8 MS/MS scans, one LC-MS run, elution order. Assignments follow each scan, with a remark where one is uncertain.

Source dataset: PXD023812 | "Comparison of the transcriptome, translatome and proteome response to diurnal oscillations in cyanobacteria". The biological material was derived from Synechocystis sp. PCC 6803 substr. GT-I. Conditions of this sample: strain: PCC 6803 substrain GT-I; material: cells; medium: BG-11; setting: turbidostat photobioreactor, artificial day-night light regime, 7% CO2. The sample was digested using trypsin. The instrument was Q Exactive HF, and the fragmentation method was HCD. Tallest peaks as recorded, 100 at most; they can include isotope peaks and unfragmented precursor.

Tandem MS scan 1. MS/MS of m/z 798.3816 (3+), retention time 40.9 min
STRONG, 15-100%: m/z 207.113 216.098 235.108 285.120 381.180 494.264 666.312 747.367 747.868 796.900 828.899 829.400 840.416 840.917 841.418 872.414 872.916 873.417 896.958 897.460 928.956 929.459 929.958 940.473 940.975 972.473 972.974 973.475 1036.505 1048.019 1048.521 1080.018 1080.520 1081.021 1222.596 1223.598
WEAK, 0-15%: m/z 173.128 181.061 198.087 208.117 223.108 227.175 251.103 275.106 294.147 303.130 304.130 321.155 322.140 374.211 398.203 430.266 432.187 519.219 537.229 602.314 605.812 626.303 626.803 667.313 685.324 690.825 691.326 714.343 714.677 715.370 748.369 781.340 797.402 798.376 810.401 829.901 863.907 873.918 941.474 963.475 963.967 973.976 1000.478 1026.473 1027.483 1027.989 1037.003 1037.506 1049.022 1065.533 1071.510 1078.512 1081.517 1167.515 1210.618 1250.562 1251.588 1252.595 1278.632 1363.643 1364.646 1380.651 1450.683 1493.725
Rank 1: AYSQSISYLESQVRN[Deamidated]GDISM[Oxidation]K, 99%
Mods: deamidation on N15 and oxidation on M20; Elemental formula: C101H161N27O38S; Protein match: Phycobiliprotein ApcE (apcE, Q55544)
Ion assignments: 198.087 [SQ-H2O internal] | 207.113 [a2] | 208.117 [a2 isotope] | 216.098 [SQ internal] | 223.108 [YS-CO internal] | 235.108 [b2] | 251.103 [YS internal] | 285.120 [SQS-H2O internal] | 294.147 [y2] | 303.130 [SQS internal] | 304.130 [b3-H2O] | 322.140 [b3] | 381.180 [y3] | 430.266 [y4-CH4SO] | 432.187 [b4-H2O] | 494.264 [y4] | 519.219 [b5-H2O] | 537.229 [b5] | 602.314 [y6-CH4SO] | 626.303 [y11^2] | 626.803 [y11^2 isotope] | 666.312 [y6] | 667.313 [y6 isotope] | 690.825 [y12^2] | 691.326 [y12^2 isotope] | 715.370 [y13-CH4SO^2] | 747.367 [y13^2] | 747.868 [y13^2 isotope] | 748.369 [y13^2 2nd isotope] | 781.340 [y7] | 796.900 [y14-CH4SO^2] | 797.402 [y14-CH4SO^2 isotope] | 798.376 [precursor^3] | 828.899 [y14^2] | 829.400 [y14^2 isotope] | 829.901 [y14^2 2nd isotope] | 840.416 [y15-CH4SO^2] | 840.917 [y15-CH4SO^2 isotope] | 841.418 [y15-CH4SO^2 2nd isotope] | 863.907 [y15-NH3^2] | 872.414 [y15^2] | 872.916 [y15^2 isotope] | 873.417 [y15^2 2nd isotope] | 873.918 [y15^2 3rd isotope] | 896.958 [y16-CH4SO^2] | 897.460 [y16-CH4SO^2 isotope] | 928.956 [y16^2] | 929.459 [y16^2 isotope] | 929.958 [y16^2 2nd isotope] | 940.473 [y17-CH4SO^2] | 940.975 [y17-CH4SO^2 isotope] | 941.474 [y17-CH4SO^2 2nd isotope] | 963.475 [y17-H2O^2] | 972.473 [y17^2] | 972.974 [y17^2 isotope] | 973.475 [y17^2 2nd isotope] | 973.976 [y17^2 3rd isotope] | 1027.989 [y18-NH3^2] | 1036.505 [y9] | 1037.506 [y9 isotope] | 1048.019 [y19-CH4SO^2] | 1048.521 [y19-CH4SO^2 isotope] | 1049.022 [y19-CH4SO^2 2nd isotope] | 1071.510 [y19-NH3^2] | 1080.018 [y19^2] | 1080.520 [y19^2 isotope] | 1081.021 [y19^2 2nd isotope] | 1081.517 [y19^2 3rd isotope] | 1380.651 [y12] | 1493.725 [y13]

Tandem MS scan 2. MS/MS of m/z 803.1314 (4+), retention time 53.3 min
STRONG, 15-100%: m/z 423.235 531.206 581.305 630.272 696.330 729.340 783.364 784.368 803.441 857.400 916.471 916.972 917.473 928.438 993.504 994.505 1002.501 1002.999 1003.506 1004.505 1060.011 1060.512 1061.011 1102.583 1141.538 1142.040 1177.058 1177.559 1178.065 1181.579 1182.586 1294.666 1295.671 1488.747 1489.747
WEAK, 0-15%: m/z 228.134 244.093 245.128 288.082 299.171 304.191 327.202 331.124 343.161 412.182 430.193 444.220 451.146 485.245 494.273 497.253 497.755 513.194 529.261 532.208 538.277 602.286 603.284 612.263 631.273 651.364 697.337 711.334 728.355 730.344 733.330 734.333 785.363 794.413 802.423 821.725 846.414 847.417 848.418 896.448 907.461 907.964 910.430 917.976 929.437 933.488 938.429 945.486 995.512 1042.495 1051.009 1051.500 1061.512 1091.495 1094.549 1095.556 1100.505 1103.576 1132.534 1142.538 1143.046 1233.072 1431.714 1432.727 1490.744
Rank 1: AESN[Deamidated]QVVQAYN[Deamidated]GDPFVGHLSTPISDSAFTR, 85%; else AESNQ[Deamidated]VVQAYN[Deamidated]GDPFVGHLSTPISDSAFTR, 15%
Positional isomers that this scan does not fully resolve.
Mods: deamidation on N4 and deamidation on N11; Elemental formula: C140H209N37O50; Protein match: Photosystem I reaction center subunit XI (psaL, P37277)
Ion assignments (best match): 228.134 [QV internal] | 244.093 [N[Deamidated]Q internal] | 245.128 [PF internal] | 288.082 [N[Deamidated]GD internal] | 299.171 [VQA internal] | 327.202 [QVV internal] | 331.124 [SN[Deamidated]Q internal] | 343.161 [N[Deamidated]QV internal] | 423.235 [y3] | 430.193 [SN[Deamidated]QV internal] | 451.146 [YN[Deamidated]GD internal] | 494.273 [y4] | 497.253 [y9^2] | 497.755 [y9^2 isotope] | 513.194 [b5-H2O] | 531.206 [b5] | 532.208 [b5 isotope] | 538.277 [PFVGH internal] | 581.305 [y5] | 612.263 [b6-H2O] | 630.272 [b6] | 631.273 [b6 isotope] | 651.364 [PFVGHL internal] | 696.330 [y6] | 697.337 [y6 isotope] | 711.334 [b7-H2O] | 729.340 [b7] | 730.344 [b7 isotope] | 783.364 [y7] | 784.368 [y7 isotope] | 794.413 [y15^2] | 857.400 [b8] | 896.448 [y8] | 907.461 [y17-H2O^2] | 907.964 [y17-H2O^2 isotope] | 910.430 [b9-H2O] | 916.471 [y17^2] | 916.972 [y17^2 isotope] | 917.473 [y17^2 2nd isotope] | 917.976 [y17^2 3rd isotope] | 928.438 [b9] | 929.437 [b9 isotope] | 993.504 [y9] | 994.505 [y9 isotope] | 995.512 [y9 2nd isotope] | 1002.501 [y19^2] | 1002.999 [y19^2 isotope] | 1003.506 [y19^2 2nd isotope] | 1051.009 [y20-H2O^2] | 1051.500 [y20-NH3^2] | 1060.011 [y20^2] | 1060.512 [y20^2 isotope] | 1061.011 [y20^2 2nd isotope] | 1061.512 [y20^2 3rd isotope] | 1091.495 [b10] | 1094.549 [y10] | 1095.556 [y10 isotope] | 1100.505 [b21-NH3^2] | 1132.534 [y21-H2O^2] | 1141.538 [y21^2] | 1142.040 [y21^2 isotope] | 1142.538 [y21^2 2nd isotope] | 1143.046 [y21^2 3rd isotope] | 1177.058 [y22^2] | 1177.559 [y22^2 isotope] | 1178.065 [y22^2 2nd isotope] | 1181.579 [y11] | 1182.586 [y11 isotope] | 1294.666 [y12] | 1295.671 [y12 isotope] | 1431.714 [y13] | 1432.727 [y13 isotope] | 1488.747 [y14] | 1489.747 [y14 isotope] | 1490.744 [y14 2nd isotope]

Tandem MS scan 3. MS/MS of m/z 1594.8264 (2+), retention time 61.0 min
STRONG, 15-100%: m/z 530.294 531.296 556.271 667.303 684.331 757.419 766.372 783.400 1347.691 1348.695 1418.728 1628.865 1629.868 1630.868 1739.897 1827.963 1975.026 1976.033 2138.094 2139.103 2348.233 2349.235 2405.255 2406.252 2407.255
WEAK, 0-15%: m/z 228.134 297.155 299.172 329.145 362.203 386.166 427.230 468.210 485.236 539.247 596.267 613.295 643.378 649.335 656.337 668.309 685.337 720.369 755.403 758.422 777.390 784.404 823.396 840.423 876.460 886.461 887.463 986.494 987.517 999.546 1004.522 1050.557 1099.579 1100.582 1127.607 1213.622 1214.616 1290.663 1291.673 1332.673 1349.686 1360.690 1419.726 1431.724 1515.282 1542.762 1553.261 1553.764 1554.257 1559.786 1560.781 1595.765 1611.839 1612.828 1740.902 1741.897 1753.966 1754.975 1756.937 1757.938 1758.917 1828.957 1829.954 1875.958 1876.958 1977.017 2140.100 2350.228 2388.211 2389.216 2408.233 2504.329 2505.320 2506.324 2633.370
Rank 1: NIAQEGAVGPIYFAQPIAGYQLENLPAQSK picked at isotope +1, 99%
Mods: none; Elemental formula: C145H223N37O44; Protein match: NAD(P)H-quinone oxidoreductase subunit N (ndhN, P74069)
Ion assignments: 228.134 [b2] | 297.155 [AQP internal] | 299.172 [b3] | 329.145 [AQE internal] | 362.203 [y3] | 386.166 [AQEG internal] | 427.230 [b4] | 485.236 [QLEN internal] | 530.294 [y5] | 531.296 [y5 isotope] | 539.247 [b5-NH3] | 556.271 [b5] | 596.267 [b6-NH3] | 613.295 [b6] | 643.378 [y6] | 656.337 [a7] | 667.303 [b7-NH3] | 668.309 [b7-NH3 isotope] | 684.331 [b7] | 685.337 [b7 isotope] | 720.369 [PIYFAQ internal] | 755.403 [a8] | 757.419 [y7] | 758.422 [y7 isotope] | 766.372 [b8-NH3] | 783.400 [b8] | 784.404 [b8 isotope] | 823.396 [b9-NH3] | 840.423 [b9] | 886.461 [y8] | 887.463 [y8 isotope] | 999.546 [y9] | 1050.557 [b11] | 1127.607 [y10] | 1213.622 [b12] | 1214.616 [b12 isotope] | 1290.663 [y11] | 1291.673 [y11 isotope] | 1347.691 [y12] | 1348.695 [y12 isotope] | 1360.690 [b13] | 1418.728 [y13] | 1419.726 [y13 isotope] | 1431.724 [b14] | 1542.762 [b15-NH3] | 1559.786 [b15] | 1560.781 [b15 isotope] | 1611.839 [y15-NH3] | 1628.865 [y15] | 1629.868 [y15 isotope] | 1630.868 [y15 2nd isotope] | 1739.897 [y16-NH3] | 1740.902 [y16-NH3 isotope] | 1741.897 [y16-NH3 2nd isotope] | 1756.937 [y16] | 1757.938 [y16 isotope] | 1827.963 [y17] | 1828.957 [y17 isotope] | 1829.954 [y17 2nd isotope] | 1975.026 [y18] | 1976.033 [y18 isotope] | 2138.094 [y19] | 2139.103 [y19 isotope] | 2140.100 [y19 2nd isotope] | 2348.233 [y21] | 2349.235 [y21 isotope] | 2350.228 [y21 2nd isotope] | 2388.211 [y22-NH3] | 2389.216 [y22-NH3 isotope] | 2405.255 [y22] | 2406.252 [y22 isotope] | 2407.255 [y22 2nd isotope] | 2504.329 [y23] | 2505.320 [y23 isotope] | 2506.324 [y23 2nd isotope]

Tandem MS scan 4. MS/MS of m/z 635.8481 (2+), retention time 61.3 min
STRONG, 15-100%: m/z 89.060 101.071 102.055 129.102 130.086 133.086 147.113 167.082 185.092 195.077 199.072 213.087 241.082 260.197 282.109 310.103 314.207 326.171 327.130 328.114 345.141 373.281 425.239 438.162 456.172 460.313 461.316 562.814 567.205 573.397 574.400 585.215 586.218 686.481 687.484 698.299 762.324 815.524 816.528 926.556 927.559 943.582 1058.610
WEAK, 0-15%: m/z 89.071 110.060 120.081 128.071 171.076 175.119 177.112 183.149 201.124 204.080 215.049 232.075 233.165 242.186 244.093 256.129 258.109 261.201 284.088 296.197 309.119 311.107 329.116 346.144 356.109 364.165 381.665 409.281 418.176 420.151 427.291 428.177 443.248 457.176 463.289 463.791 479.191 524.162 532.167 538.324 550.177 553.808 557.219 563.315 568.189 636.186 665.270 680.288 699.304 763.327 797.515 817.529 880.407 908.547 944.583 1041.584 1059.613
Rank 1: [Delta:H(2)C(2)]-EGDQEILSLLK, 80%
Ion assignments: 101.071 [Q immonium] | 102.055 [E immonium] | 128.071 [a1] | 129.102 [y1-H2O] | 130.086 [y1-NH3] | 147.113 [y1] | 185.092 [a2] | 195.077 [b2-H2O] | 201.124 [LS internal] | 213.087 [b2] | 242.186 [y2-H2O] | 244.093 [DQ internal] | 258.109 [QE internal] | 260.197 [y2] | 261.201 [y2 isotope] | 296.197 [ILS-H2O internal] | 310.103 [b3-H2O] | 311.107 [b3-H2O isotope] | 314.207 [ILS internal] | 328.114 [b3] | 329.116 [b3 isotope] | 373.281 [y3] | 427.291 [ILSL internal] | 428.177 [a4] | 438.162 [b4-H2O] | 443.248 [EILS internal] | 456.172 [b4] | 457.176 [b4 isotope] | 460.313 [y4] | 461.316 [y4 isotope] | 463.289 [y8-H2O^2] | 463.791 [y8-H2O^2 isotope] | 557.219 [a5] | 567.205 [b5-H2O] | 568.189 [b5-NH3] | 573.397 [y5] | 574.400 [y5 isotope] | 585.215 [b5] | 586.218 [b5 isotope] | 680.288 [b6-H2O] | 686.481 [y6] | 687.484 [y6 isotope] | 698.299 [b6] | 699.304 [b6 isotope] | 797.515 [y7-H2O] | 815.524 [y7] | 816.528 [y7 isotope] | 817.529 [y7 2nd isotope] | 880.407 [b8-H2O] | 926.556 [y8-NH3] | 927.559 [y8-NH3 isotope] | 943.582 [y8] | 944.583 [y8 isotope] | 1041.584 [y9-NH3] | 1058.610 [y9] | 1059.613 [y9 isotope]

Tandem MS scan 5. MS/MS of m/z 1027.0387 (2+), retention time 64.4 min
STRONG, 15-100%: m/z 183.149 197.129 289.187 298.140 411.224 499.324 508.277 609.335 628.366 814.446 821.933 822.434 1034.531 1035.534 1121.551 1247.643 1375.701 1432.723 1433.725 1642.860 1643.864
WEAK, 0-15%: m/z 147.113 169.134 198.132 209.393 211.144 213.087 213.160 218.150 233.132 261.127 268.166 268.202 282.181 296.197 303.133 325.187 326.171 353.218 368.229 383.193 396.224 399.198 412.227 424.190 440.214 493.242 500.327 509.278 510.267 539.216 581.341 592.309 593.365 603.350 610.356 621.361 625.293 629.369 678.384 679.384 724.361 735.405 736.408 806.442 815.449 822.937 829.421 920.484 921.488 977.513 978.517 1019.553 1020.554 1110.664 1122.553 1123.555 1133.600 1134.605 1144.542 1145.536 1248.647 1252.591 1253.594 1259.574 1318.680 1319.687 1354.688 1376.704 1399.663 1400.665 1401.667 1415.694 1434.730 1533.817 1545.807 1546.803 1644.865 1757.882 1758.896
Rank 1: [Delta:H(2)C(2)]-LGVDPLGGANVGYWEPIAAK, 90%
Mods: an acetaldehyde adduct on the N-terminus; Protein match: Phosphoglucomutase (pgm, P74643)
Ion assignments: 147.113 [y1] | 169.134 [a2] | 183.149 [PL-CO internal] | 197.129 [b2] | 198.132 [b2 isotope] | 211.144 [PL internal] | 213.087 [DP internal] | 218.150 [y2] | 268.166 [PLG internal] | 268.202 [a3] | 282.181 [PIA internal] | 289.187 [y3] | 296.197 [b3] | 325.187 [PLGG internal] | 326.171 [DPL internal] | 353.218 [PIAA internal] | 383.193 [DPLG internal] | 396.224 [PLGGA internal] | 411.224 [b4] | 412.227 [b4 isotope] | 499.324 [y5] | 500.327 [y5 isotope] | 508.277 [b5] | 509.278 [b5 isotope] | 510.267 [PLGGAN internal] | 593.365 [a6] | 603.350 [b6-H2O] | 610.356 [y6-H2O] | 621.361 [b6] | 628.366 [y6] | 629.369 [y6 isotope] | 678.384 [b7] | 679.384 [b7 isotope] | 735.405 [b8] | 736.408 [b8 isotope] | 806.442 [b9] | 814.446 [y7] | 815.449 [y7 isotope] | 821.933 [y16^2] | 822.434 [y16^2 isotope] | 822.937 [y16^2 2nd isotope] | 920.484 [b10] | 921.488 [b10 isotope] | 977.513 [y8] | 978.517 [y8 isotope] | 1019.553 [b11] | 1020.554 [b11 isotope] | 1034.531 [y9] | 1035.534 [y9 isotope] | 1133.600 [y10] | 1134.605 [y10 isotope] | 1247.643 [y11] | 1248.647 [y11 isotope] | 1318.680 [y12] | 1319.687 [y12 isotope] | 1375.701 [y13] | 1376.704 [y13 isotope] | 1415.694 [y14-NH3] | 1432.723 [y14] | 1433.725 [y14 isotope] | 1434.730 [y14 2nd isotope] | 1545.807 [y15] | 1546.803 [y15 isotope] | 1642.860 [y16] | 1643.864 [y16 isotope] | 1644.865 [y16 2nd isotope] | 1757.882 [y17] | 1758.896 [y17 isotope]

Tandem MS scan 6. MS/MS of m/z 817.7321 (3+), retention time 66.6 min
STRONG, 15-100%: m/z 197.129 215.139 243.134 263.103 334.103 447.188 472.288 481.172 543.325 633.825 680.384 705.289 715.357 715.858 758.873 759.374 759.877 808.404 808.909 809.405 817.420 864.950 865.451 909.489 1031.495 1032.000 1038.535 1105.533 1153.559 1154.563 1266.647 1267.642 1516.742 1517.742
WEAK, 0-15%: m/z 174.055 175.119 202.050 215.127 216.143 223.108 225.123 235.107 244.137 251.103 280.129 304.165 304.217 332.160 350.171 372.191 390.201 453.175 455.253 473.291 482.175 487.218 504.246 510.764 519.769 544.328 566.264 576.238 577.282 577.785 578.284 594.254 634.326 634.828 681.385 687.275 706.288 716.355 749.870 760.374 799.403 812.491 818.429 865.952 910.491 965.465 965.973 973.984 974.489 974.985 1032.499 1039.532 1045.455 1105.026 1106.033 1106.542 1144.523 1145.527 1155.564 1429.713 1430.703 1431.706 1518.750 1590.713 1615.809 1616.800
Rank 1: ELFDW[Dioxidation]LVSYIDETQHAPSIR, 90%
Mods: dioxidation on W5; Elemental formula: C111H163N27O36; Protein match: Transcription regulator LexA (lexA, P73722)
Ion assignments: 175.119 [y1] | 215.139 [a2] | 216.143 [a2 isotope] | 223.108 [SY-CO internal] | 225.123 [b2-H2O] | 235.107 [FD-CO internal] | 243.134 [b2] | 244.137 [b2 isotope] | 251.103 [SY internal] | 263.103 [FD internal] | 304.165 [W[Dioxidation]L-CO internal] | 332.160 [W[Dioxidation]L internal] | 334.103 [DW[Dioxidation] internal] | 350.171 [VSY internal] | 372.191 [b3-H2O] | 390.201 [b3] | 447.188 [DW[Dioxidation]L internal] | 455.253 [y8^2] | 472.288 [y4] | 473.291 [y4 isotope] | 481.172 [FDW[Dioxidation] internal] | 482.175 [FDW[Dioxidation] internal isotope] | 487.218 [b4-H2O] | 510.764 [y9-H2O^2] | 519.769 [y9^2] | 543.325 [y5] | 544.328 [y5 isotope] | 577.282 [y10^2] | 577.785 [y10^2 isotope] | 578.284 [y10^2 2nd isotope] | 594.254 [LFDW[Dioxidation] internal] | 633.825 [y11^2] | 634.326 [y11^2 isotope] | 634.828 [y11^2 2nd isotope] | 680.384 [y6] | 681.385 [y6 isotope] | 705.289 [b5-H2O] | 706.288 [b5-H2O isotope] | 715.357 [y12^2] | 715.858 [y12^2 isotope] | 716.355 [y12^2 2nd isotope] | 749.870 [y13-H2O^2] | 758.873 [y13^2] | 759.374 [y13^2 isotope] | 759.877 [y13^2 2nd isotope] | 760.374 [y13^2 3rd isotope] | 799.403 [y14-H2O^2] | 808.404 [y14^2] | 808.909 [y14^2 isotope] | 809.405 [y14^2 2nd isotope] | 864.950 [y15^2] | 865.451 [y15^2 isotope] | 865.952 [y15^2 2nd isotope] | 909.489 [y8] | 910.491 [y8 isotope] | 965.465 [y16-NH3^2] | 965.973 [y16-NH3^2 isotope] | 973.984 [y16^2] | 974.489 [y16^2 isotope] | 974.985 [y16^2 2nd isotope] | 1031.495 [y17^2] | 1032.000 [y17^2 isotope] | 1032.499 [y17^2 2nd isotope] | 1038.535 [y9] | 1039.532 [y9 isotope] | 1105.026 [y18^2] | 1105.533 [y18^2 isotope] | 1106.033 [y18^2 2nd isotope] | 1106.542 [y18^2 3rd isotope] | 1153.559 [y10] | 1154.563 [y10 isotope] | 1155.564 [y10 2nd isotope] | 1266.647 [y11] | 1267.642 [y11 isotope] | 1429.713 [y12] | 1516.742 [y13] | 1517.742 [y13 isotope] | 1518.750 [y13 2nd isotope] | 1615.809 [y14] | 1616.800 [y14 isotope]

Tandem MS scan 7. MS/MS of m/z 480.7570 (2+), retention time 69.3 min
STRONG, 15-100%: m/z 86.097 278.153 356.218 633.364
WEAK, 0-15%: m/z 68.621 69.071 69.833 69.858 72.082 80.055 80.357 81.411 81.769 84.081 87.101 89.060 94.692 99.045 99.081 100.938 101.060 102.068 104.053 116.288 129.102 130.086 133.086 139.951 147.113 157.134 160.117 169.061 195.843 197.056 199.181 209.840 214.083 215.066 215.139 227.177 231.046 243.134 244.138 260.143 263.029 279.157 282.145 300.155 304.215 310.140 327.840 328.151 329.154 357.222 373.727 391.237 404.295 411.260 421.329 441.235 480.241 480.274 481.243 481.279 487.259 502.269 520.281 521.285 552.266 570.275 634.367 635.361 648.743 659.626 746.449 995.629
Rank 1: [Formyl]-DAILELMK, 80%
Ion assignments: 84.081 [K-NH3 immonium] | 86.097 [L/I immonium] | 87.101 [L/I immonium isotope] | 104.053 [M immonium] | 129.102 [y1-H2O] | 130.086 [y1-NH3] | 147.113 [y1] | 197.056 [b2-H2O] | 199.181 [IL-CO internal] | 215.066 [b2] | 215.139 [LE-CO internal] | 227.177 [IL internal] | 243.134 [LE internal] | 244.138 [LE internal isotope] | 260.143 [y2-H2O] | 278.153 [y2] | 279.157 [y2 isotope] | 300.155 [a3] | 310.140 [b3-H2O] | 328.151 [b3] | 329.154 [b3 isotope] | 356.218 [ILE internal] | 357.222 [ILE internal isotope] | 373.727 [y6^2] | 391.237 [y3] | 441.235 [b4] | 487.259 [LELM internal] | 502.269 [y4-H2O] | 520.281 [y4] | 521.285 [y4 isotope] | 552.266 [b5-H2O] | 570.275 [b5] | 633.364 [y5] | 634.367 [y5 isotope] | 746.449 [y6]

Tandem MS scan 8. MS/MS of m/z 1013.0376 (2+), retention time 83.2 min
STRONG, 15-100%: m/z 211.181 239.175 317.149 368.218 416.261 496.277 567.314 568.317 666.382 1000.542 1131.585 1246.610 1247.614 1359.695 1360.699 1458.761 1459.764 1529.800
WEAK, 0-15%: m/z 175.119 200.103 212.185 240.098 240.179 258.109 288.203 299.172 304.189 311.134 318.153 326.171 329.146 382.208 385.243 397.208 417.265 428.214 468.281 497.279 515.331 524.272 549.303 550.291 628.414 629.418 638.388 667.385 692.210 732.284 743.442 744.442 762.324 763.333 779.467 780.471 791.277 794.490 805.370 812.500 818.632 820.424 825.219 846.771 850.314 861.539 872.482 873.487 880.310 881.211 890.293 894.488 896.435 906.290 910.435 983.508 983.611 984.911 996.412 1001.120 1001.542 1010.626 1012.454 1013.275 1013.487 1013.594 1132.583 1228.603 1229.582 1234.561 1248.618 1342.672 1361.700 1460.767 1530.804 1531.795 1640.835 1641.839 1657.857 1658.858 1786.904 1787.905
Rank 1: [Delta:H(2)C(2)]-VLEQAVIDMQEDLVQLR, 90%
Mods: an acetaldehyde adduct on the N-terminus; Protein match: Membrane-associated protein Vipp1 (vipp1, Q55707)
Ion assignments: 175.119 [y1] | 200.103 [QA internal] | 211.181 [a2] | 212.185 [a2 isotope] | 239.175 [b2] | 240.098 [EQ-H2O internal] | 240.179 [b2 isotope] | 258.109 [EQ internal] | 288.203 [y2] | 299.172 [QAV internal] | 311.134 [EQA-H2O internal] | 329.146 [EQA internal] | 368.218 [b3] | 416.261 [y3] | 417.265 [y3 isotope] | 428.214 [EQAV internal] | 468.281 [a4] | 496.277 [b4] | 497.279 [b4 isotope] | 515.331 [y4] | 549.303 [b5-H2O] | 550.291 [b5-NH3] | 567.314 [b5] | 568.317 [b5 isotope] | 628.414 [y5] | 629.418 [y5 isotope] | 638.388 [a6] | 666.382 [b6] | 667.385 [b6 isotope] | 743.442 [y6] | 744.442 [y6 isotope] | 779.467 [b7] | 780.471 [b7 isotope] | 820.424 [y14-H2O^2] | 872.482 [y7] | 873.487 [y7 isotope] | 894.488 [b8] | 983.508 [y8-NH3] | 1000.542 [y8] | 1001.542 [y8 isotope] | 1131.585 [y9] | 1132.583 [y9 isotope] | 1228.603 [y10-H2O] | 1229.582 [y10-NH3] | 1246.610 [y10] | 1247.614 [y10 isotope] | 1248.618 [y10 2nd isotope] | 1342.672 [y11-NH3] | 1359.695 [y11] | 1360.699 [y11 isotope] | 1361.700 [y11 2nd isotope] | 1458.761 [y12] | 1459.764 [y12 isotope] | 1460.767 [y12 2nd isotope] | 1529.800 [y13] | 1530.804 [y13 isotope] | 1531.795 [y13 2nd isotope] | 1640.835 [y14-NH3] | 1641.839 [y14-NH3 isotope] | 1657.857 [y14] | 1658.858 [y14 isotope] | 1786.904 [y15] | 1787.905 [y15 isotope]